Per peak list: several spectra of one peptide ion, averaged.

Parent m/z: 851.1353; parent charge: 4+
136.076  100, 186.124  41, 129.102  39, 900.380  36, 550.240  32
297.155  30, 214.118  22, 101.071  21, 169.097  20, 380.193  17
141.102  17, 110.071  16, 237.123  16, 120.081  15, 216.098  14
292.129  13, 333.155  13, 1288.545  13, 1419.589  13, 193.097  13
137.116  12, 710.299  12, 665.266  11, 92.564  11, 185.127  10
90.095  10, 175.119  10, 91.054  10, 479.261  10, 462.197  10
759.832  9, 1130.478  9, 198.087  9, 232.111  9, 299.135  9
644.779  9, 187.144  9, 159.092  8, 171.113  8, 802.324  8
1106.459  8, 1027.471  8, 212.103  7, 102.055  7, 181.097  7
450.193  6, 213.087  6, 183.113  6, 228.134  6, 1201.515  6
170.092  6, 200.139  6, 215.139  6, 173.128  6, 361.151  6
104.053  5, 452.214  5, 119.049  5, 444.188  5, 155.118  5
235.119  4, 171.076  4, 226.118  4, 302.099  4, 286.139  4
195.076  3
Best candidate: GGTYTPAQTVTLGDETYQVMSACKPHDCGSQR
Estimated confidence: high
Theoretical neutral mass: 3400.5122 Da
Source protein: Inhibitor of vertebrate lysozyme (ivy, P0AD59)
Position in protein: 63-94
Organism: Escherichia coli
Ions assigned: 175.119 -> y1, 550.240 -> y5, 665.266 -> y6, 802.324 -> y7, 450.193 -> y8(2+), 1027.471 -> y9, 1130.478 -> y10, 1201.515 -> y11, 1288.545 -> y12, 644.779 -> y12(2+), 1419.589 -> y13, 710.299 -> y13(2+), 759.832 -> y14(2+), 1106.459 -> y20(2+), 216.098 -> b3, 198.087 -> b3-H2O, 361.151 -> b4-H2O, 462.197 -> b5-H2O, 286.139 -> int LGD, 297.155 -> int PAQ, 302.099 -> int GDE, 101.071 -> imm(Q), 102.055 -> imm(E), 104.053 -> imm(M), 110.071 -> imm(H), 136.076 -> imm(Y)

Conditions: The sample derives from Escherichia coli. For these spectra the fragmentation method was HCD.